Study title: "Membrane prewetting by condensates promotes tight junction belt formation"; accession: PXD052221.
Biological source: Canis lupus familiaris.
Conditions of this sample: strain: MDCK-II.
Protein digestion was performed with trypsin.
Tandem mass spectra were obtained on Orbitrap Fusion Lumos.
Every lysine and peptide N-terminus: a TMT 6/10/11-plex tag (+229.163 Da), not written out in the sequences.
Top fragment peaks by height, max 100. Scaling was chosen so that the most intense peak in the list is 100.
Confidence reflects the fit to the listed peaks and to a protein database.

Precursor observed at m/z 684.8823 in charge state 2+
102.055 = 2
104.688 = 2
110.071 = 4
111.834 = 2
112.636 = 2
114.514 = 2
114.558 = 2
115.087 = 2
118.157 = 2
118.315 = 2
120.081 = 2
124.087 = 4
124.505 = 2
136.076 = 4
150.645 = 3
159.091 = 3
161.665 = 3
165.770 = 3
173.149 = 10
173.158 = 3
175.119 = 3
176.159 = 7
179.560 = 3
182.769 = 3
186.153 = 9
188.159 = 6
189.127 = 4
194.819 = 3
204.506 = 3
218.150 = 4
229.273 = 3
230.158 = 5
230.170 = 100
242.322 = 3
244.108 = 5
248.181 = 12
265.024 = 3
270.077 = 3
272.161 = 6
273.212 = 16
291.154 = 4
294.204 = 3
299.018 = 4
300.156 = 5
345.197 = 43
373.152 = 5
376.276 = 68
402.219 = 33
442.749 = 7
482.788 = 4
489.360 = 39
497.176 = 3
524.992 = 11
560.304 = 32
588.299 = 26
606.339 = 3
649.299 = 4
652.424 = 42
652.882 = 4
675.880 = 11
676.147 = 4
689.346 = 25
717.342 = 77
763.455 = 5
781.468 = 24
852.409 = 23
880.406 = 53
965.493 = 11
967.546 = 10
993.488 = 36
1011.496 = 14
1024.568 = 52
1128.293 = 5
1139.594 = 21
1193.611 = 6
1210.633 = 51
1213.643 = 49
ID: DGWEYLK
ID confidence: 0.99
Modified residues: only the fixed ones | Theoretical neutral mass: 1367.7491 Da | Precursor mass error: +0.7 ppm | Share of listed intensity explained: 68% | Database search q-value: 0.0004 | Protein match: MICOS complex subunit MIC13 (MICOS13, A0A8C0P833) | Observed mass: 1367.750 Da
Fragment matches:
376.276: y1
489.360: y2
652.424: y3
781.468: y4
967.546: y5
1024.568: y6
345.197: b1
402.219: b2
588.299: b3
717.342: b4
880.406: b5
993.488: b6
763.455: y4-H2O
560.304: a3
689.346: a4
852.409: a5
965.493: a6
675.880: precursor-H2O++
244.108: GW internal
373.152: GWE internal
102.055: Imm-E
136.076: Imm-Y
159.091: Imm-W
230.170: tag ion